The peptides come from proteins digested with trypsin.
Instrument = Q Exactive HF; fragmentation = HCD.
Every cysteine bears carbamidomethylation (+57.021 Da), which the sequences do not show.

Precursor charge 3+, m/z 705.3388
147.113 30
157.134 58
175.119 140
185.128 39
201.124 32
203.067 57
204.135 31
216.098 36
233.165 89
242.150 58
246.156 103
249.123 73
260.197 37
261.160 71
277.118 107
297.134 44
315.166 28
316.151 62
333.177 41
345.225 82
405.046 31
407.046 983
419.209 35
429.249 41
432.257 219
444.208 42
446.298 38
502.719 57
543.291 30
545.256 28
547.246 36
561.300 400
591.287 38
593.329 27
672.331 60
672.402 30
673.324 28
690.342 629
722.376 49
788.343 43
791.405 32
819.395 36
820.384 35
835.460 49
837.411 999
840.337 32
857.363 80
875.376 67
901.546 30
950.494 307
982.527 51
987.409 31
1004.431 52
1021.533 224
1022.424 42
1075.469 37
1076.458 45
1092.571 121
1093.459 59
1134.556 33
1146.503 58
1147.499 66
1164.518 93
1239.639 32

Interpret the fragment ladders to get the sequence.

The 3+ precursor at m/z 705.3388 corresponds to a neutral mass of 2112.995 Da.

y ions, from the C-terminus, starting at water plus a proton (19.018):
y1 175.119: +156.101 = R
y2 246.156: +71.037 = A
y3 345.225: +99.069 = V
y4 432.257: +87.032 = S
y5 561.300: +129.043 = E
y6 690.342: +129.042 = E
y7 837.411: +147.069 = F
y8 950.494: +113.083 = L/I
y9 1021.533: +71.039 = A
y10 1092.571: +71.038 = A
y11 1239.639: +147.068 = F
Final y -> MH+: 874.36 = a gap (residues unknown)

Take a proton (1.007) as the start and read the b series from the N-terminus:
b2 203.067: +202.060 = maybe A + M, or D + S; order not shown
b3 316.151: +113.084 = L/I
b4 444.208: +128.057 = Q
b5 545.256: +101.048 = T
b7 788.343: +243.087 = maybe D + Q, or E + N, or G + W; order not shown
b8 875.376: +87.033 = S
b? 1164.518: +289.142 = a gap (residues unknown)

So far the sequence reads [202.060 Da]LQT[243.087 Da]SFAALFEESVAR, with masses in place of the unread parts. Read L as L or I.

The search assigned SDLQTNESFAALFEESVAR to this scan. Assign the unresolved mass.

202.060 = SD (calculated 202.059)
243.087 = NE (calculated 243.086)
The peptide's calculated mass is 2112.996 Da.

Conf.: secure
Matched peaks: [(157.134, "int. AL-CO"), (175.119, "y1"), (185.128, "int. AL"), (203.067, "b2"), (216.098, "int. TN"), (233.165, "int. LF-CO"), (242.150, "int. LQ"), (246.156, "y2"), (249.123, "int. FE-CO"), (261.160, "int. LF"), (277.118, "int. FE"), (316.151, "b3"), (345.225, "y3"), (419.209, "y7(2+)"), (432.257, "y4"), (444.208, "b4"), (543.291, "y5-H2O"), (545.256, "b5"), (561.300, "y5"), (672.331, "y6-H2O"), (690.342, "y6"), (788.343, "b7"), (819.395, "y7-H2O"), (820.384, "y7-NH3"), (837.411, "y7"), (857.363, "b8-H2O"), (875.376, "b8"), (950.494, "y8"), (1004.431, "b9-H2O"), (1021.533, "y9"), (1075.469, "b10-H2O"), (1076.458, "b10-NH3"), (1092.571, "y10"), (1146.503, "b11-H2O"), (1147.499, "b11-NH3"), (1164.518, "b11"), (1239.639, "y11")]